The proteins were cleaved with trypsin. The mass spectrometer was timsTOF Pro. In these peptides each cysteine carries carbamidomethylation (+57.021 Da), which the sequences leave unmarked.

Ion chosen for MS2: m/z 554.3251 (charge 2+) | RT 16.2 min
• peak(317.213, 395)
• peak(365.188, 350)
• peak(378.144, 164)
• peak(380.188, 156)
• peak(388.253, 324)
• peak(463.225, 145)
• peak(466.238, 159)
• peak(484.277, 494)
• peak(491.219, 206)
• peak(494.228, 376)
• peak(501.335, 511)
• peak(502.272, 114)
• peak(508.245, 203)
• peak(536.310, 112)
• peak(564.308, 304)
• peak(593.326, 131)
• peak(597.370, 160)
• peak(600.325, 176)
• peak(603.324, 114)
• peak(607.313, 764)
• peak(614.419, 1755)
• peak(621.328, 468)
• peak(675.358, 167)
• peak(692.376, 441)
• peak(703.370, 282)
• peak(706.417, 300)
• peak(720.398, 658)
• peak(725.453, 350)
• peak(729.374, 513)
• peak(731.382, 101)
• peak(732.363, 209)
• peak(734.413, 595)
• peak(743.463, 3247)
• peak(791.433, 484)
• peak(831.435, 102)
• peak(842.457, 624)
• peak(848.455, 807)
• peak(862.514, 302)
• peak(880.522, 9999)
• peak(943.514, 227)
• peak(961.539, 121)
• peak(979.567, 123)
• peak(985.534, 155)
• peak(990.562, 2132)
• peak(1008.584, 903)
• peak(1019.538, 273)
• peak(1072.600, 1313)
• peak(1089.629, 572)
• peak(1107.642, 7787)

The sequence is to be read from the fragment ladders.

Precursor m/z 554.3251, charge 2+, neutral mass 1106.636 Da.

y series, C-terminal residue first, counted from water plus a proton (19.018):
y(n) 317.213: +298.195 = an unresolved gap
y(n) 388.253: +71.040 = A
y(n) 501.335: +113.082 = L/I
y(n) 614.419: +113.084 = L/I
y(n) 743.463: +129.044 = E
y(n) 880.522: +137.059 = H
y(n) 1008.584: +128.062 = Q
Final y -> MH+: 99.06 = V

b ladder (N-terminus first), start = proton (1.007):
b(n) 365.188: +364.181 = an unresolved gap
b(n) 494.228: +129.040 = E
b(n) 607.313: +113.085 = L/I
b(n) 720.398: +113.085 = L/I
b(n) 791.433: +71.035 = A
b(n) 848.455: +57.022 = G
b(n) 961.539: +113.084 = L/I
Delta (MH+ - H2O - last b): 128.09 = K

Record: peptide VQHEILAGLK, matched; mass 1106.645 Da, calculated. The masses do not tell L from I, so that choice is not read from the ladders.

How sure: 99%
Matched peaks: y3 (317.213), b3 (365.188), internal HEI (380.188), y4 (388.253), a4 (466.238), b4 (494.228), y5 (501.335), internal QHEI (508.245), b5 (607.313), y6 (614.419), b6-NH3 (703.370), b6 (720.398), y7-H2O (725.453), y7 (743.463), b7 (791.433), b8-NH3 (831.435), b8 (848.455), y8-H2O (862.514), y8 (880.522), b9-H2O (943.514), b9 (961.539), y9-H2O (990.562), y9 (1008.584), prec (1107.642)